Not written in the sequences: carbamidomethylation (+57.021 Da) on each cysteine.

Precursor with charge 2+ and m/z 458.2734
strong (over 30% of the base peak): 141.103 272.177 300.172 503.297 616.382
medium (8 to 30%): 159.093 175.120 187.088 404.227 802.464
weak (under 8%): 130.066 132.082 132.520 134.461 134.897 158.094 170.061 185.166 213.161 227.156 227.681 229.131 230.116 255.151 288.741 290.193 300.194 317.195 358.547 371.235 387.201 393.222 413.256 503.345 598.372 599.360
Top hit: LWLVSAAR, probability 99%
PTMs: none | Bond coverage: 6 of 7 | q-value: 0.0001 | Measured neutral mass: 914.532 Da | Residues whose order the peaks leave open: none
Assigned peaks: 175.120 y1, 317.195 y3, 404.227 y4, 503.297 y5, 616.382 y6, 802.464 y7, 300.172 b2, 413.256 b3, 599.360 b5, 158.094 y1-NH3, 229.131 y2-NH3, 387.201 y4-NH3, 598.372 y6-H2O, 393.222 y7-NH3++, 272.177 a2, 185.166 internal-LV-CO, 213.161 internal-LV, 230.116 internal-SAA, 300.194 internal-LVS, 159.093 immonium W

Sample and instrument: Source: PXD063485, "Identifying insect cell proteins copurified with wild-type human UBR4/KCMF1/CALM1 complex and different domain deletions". The sample was sourced from Trichoplusia ni. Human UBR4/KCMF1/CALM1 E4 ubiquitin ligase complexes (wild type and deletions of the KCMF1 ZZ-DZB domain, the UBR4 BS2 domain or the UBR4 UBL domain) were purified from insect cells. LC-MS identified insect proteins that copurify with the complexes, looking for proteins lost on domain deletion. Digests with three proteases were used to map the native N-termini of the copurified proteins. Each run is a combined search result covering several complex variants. enzyme=trypsin. Acquisition details: instrument Orbitrap Exploris 480, fragmentation HCD.